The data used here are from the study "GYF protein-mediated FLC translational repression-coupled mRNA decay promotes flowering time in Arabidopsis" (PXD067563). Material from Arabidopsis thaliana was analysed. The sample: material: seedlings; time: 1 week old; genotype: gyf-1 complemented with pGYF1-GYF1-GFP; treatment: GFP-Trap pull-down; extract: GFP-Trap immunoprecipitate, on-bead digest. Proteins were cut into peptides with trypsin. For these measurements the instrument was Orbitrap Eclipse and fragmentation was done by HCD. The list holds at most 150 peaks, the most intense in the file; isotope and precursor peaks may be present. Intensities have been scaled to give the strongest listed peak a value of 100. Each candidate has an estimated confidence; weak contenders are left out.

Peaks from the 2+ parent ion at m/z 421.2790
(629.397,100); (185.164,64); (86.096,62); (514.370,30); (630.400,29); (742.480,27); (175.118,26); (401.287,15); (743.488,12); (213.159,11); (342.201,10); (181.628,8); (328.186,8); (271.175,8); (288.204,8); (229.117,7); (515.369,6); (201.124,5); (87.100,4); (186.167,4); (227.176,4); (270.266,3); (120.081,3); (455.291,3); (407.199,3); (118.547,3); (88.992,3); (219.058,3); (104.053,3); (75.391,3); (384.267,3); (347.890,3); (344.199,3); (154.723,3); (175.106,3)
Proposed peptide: VLDIILR 99%
Modified residues: none | Error: +0.2 ppm | Bonds covered: 6 of 6 | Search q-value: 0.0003 | Neutral mass: 840.543 Da | Order taken from the database: none
Explained peaks:
y1 175.118
y2 288.204
y3 401.287
y4 514.370
y5 629.397
y6 742.480
b2 213.159
b3 328.186
y2-NH3 271.175
a2 185.164
LD-CO internal 201.124
II internal 227.176
LD internal 229.117
LDI internal 342.201
imm. L/I 86.096
imm. L/I isotope 87.100
a2 isotope 186.167
y4 isotope 515.369
y5 isotope 630.400
y6 isotope 743.488